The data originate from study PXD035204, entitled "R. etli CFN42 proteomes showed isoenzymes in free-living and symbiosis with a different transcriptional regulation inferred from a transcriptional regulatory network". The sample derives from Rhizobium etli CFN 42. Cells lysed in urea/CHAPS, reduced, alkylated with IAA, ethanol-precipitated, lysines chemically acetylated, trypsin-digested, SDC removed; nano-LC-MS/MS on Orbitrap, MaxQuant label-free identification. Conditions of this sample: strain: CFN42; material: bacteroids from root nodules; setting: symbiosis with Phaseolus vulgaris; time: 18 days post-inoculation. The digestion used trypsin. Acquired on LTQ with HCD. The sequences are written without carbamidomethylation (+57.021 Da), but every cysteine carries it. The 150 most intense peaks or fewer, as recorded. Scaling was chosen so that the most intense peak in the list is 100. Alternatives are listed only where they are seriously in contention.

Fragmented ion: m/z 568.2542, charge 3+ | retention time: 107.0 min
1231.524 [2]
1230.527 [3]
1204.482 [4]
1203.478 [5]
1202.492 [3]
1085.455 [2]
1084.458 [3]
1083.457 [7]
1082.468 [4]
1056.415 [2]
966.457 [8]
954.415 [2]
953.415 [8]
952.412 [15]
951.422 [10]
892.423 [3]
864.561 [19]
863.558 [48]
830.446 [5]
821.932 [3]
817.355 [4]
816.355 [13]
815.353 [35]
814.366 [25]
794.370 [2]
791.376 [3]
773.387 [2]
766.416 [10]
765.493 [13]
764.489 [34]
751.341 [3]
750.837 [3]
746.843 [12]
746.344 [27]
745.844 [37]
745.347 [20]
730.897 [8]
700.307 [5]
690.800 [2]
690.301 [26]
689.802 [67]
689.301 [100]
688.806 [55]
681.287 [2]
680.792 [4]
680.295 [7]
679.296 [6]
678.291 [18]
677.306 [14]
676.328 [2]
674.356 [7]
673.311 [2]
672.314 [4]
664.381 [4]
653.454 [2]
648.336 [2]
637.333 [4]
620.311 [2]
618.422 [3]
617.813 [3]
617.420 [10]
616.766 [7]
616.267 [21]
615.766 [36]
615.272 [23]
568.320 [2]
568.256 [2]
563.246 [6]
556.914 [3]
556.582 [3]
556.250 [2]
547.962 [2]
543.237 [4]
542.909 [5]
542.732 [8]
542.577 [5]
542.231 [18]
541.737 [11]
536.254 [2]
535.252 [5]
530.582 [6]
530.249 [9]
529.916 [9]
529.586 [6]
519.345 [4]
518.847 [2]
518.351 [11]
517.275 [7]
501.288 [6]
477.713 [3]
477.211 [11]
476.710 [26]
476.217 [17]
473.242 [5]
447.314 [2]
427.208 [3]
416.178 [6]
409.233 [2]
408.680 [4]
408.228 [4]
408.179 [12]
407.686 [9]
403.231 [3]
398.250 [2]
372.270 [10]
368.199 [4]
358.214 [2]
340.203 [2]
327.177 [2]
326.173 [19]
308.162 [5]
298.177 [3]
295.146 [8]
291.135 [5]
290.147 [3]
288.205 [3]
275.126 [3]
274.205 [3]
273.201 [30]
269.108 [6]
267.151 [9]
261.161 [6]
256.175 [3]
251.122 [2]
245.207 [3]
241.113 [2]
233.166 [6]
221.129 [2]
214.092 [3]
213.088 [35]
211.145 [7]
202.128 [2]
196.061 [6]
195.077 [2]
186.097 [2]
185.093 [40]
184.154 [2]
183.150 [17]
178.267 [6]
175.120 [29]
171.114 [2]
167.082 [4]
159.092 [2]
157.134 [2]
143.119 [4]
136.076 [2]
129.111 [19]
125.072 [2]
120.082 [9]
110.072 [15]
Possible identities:
1. DPIFFMHHCN(+0.98)IDR (confidence 40%)
2. something unlisted (confidence 60%)
Marked peaks: 110.07 immonium H; 120.08 immonium F; 175.12 y1; 183.15 int. PI-CO; 184.15 int. PI-CO isotope; 185.09 a2; 186.10 a2 isotope; 195.08 b2-H2O; 211.15 int. PI; 213.09 b2; 214.09 b2 isotope; 233.17 int. IF-CO; 241.11 int. MH-CO; 251.12 y4-NH3++; 261.16 int. IF; 267.15 int. FF-CO; 269.11 int. MH; 275.13 int. HH; 290.15 y2; 295.15 int. FF; 298.18 a3; 308.16 b3-H2O; 326.17 b3; 327.18 b3 isotope; 358.21 int. PIF; 403.23 y3; 408.18 y6++; 408.23 int. IFF; 408.68 y6++ isotope; 409.23 int. IFF isotope; 416.18 int. FMH; 473.24 b4; 476.71 y7++; 477.21 y7++ isotope; 477.71 y7++ 2nd isotope; 529.92 y12+++; 530.25 y12+++ isotope; 530.58 y12+++ 2nd isotope; 542.23 y8++; 542.73 y8++ isotope; 543.24 y8++ 2nd isotope; 563.25 int. FFMH; 568.26 parent+++; 615.77 y9++; 616.27 y9++ isotope; 616.77 y9++ 2nd isotope; 620.31 b5; 678.29 y5; 679.30 y5 isotope; 680.30 y10-H2O++; 680.79 y10-H2O++ isotope; 689.30 y10++; 689.80 y10++ isotope; 690.30 y10++ 2nd isotope; 690.80 y10++ 3rd isotope; 745.84 y11++; 746.34 y11++ isotope; 746.84 y11++ 2nd isotope; 773.39 int. PIFFMH; 794.37 y12++; 815.35 y6; 816.36 y6 isotope; 817.36 y6 2nd isotope; 952.41 y7; 953.42 y7 isotope; 954.42 y7 2nd isotope; 1083.46 y8; 1084.46 y8 isotope; 1085.46 y8 2nd isotope; 1230.53 y9; 1231.52 y9 isotope